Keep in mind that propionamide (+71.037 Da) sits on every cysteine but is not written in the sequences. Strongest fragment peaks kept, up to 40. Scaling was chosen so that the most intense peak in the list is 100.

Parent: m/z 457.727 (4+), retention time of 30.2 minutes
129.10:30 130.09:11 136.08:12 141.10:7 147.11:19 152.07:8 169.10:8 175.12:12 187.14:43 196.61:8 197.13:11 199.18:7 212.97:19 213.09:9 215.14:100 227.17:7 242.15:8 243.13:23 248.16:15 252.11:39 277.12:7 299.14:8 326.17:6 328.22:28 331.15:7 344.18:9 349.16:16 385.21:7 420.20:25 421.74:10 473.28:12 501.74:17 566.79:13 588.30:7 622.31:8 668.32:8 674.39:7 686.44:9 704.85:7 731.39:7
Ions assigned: 147.11 (y1 +K); 248.16 (y2 +T); 566.79 (y9^2+); 704.85 (y11^2+ +FE); 252.11 (b2 +HN); 349.16 (b3 +P); 420.20 (b4 +A); 129.10 (y1-H2O); 130.09 (y1-NH3); 501.74 (y8-NH3^2+); 622.31 (y10-H2O^2+); 331.15 (b3-H2O)
Best hit: HNPAFELQEQKEETK
Probability: 90%
Runners-up: none found
PTMs: none | Bond coverage: 6 of 14 | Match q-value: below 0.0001 | Species: Bos taurus | Residues whose order the peaks leave open: H1-N2, F5-E6, L7-E13

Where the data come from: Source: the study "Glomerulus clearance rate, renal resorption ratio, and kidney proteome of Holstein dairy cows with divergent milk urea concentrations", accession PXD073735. Species of origin: Bos taurus. enzyme=trypsin. MS instrument: Q Exactive HF.